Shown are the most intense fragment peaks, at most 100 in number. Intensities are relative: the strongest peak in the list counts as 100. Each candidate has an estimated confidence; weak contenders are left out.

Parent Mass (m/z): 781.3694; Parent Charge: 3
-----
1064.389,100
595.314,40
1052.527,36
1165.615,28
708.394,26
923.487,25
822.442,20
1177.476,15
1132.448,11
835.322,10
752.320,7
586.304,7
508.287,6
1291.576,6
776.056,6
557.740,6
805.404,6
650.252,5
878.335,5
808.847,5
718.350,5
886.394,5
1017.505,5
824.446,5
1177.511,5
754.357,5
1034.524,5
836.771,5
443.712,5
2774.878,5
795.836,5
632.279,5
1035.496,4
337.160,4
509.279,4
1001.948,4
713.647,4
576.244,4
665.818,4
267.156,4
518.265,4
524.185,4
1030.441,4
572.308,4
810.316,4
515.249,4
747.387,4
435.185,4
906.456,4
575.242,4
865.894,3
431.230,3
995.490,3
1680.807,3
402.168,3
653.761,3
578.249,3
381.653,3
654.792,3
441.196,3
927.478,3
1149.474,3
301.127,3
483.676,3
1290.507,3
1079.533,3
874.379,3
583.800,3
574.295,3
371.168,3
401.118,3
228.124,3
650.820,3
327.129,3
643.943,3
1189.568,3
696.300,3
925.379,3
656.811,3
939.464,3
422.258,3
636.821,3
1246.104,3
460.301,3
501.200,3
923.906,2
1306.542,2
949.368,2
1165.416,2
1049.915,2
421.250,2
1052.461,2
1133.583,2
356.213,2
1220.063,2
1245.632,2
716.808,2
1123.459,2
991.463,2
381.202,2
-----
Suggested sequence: M(ox)KDEEWNDIIETNLSSVFR (confidence 98%)
Molecular formula: C101H156N26O36S; Calculated monoisotopic mass: 2341.0896 Da; Precursor error: -1.4 ppm; Intensity explained: 57%; Cleavages seen: 11 of 18; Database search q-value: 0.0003; Protein: 3-oxoacyl-[acyl-carrier-protein] reductase FabG (fabG, P0AEK2); Position in protein: 98-116; Protein's organism: Escherichia coli; Order taken from the database: M1-W6, V17-R19
Matched peaks: int(WN) = 301.13 | int(IIE) = 356.21 | y3 = 421.25 | y4 = 508.29 | b8-NH3²⁺ = 524.19 | y10-H2O²⁺ = 574.30 | y5 = 595.31 | y6 = 708.39 | b12-NH3²⁺ = 752.32 | y7-NH3 = 805.40 | b13-H2O²⁺ = 808.85 | y7 = 822.44 | b6 = 835.32 | b14²⁺ = 874.38 | y8-NH3 = 906.46 | y8 = 923.49 | b7 = 949.37 | b17-H2O²⁺ = 1001.95 | y9-H2O = 1034.52 | y9-NH3 = 1035.50 | y9 = 1052.53 | b8 = 1064.39 | a9 = 1149.47 | y10 = 1165.62 | b9 = 1177.48

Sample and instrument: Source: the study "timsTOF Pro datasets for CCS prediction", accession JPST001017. Sample species: Escherichia coli. Tryptic digest of Escherichia coli proteins was fractionated by strong cation exchange (SCX) StageTips and measured on a trapped ion mobility instrument. The data serve to test a model that predicts peptide collision cross section (CCS) values. Experimental condition: run type: fraction series; extract: tryptic digest, SCX StageTip fractionation; fraction: SCX fraction 1. Enzyme used for proteolysis: trypsin. Data acquired on timsTOF Pro.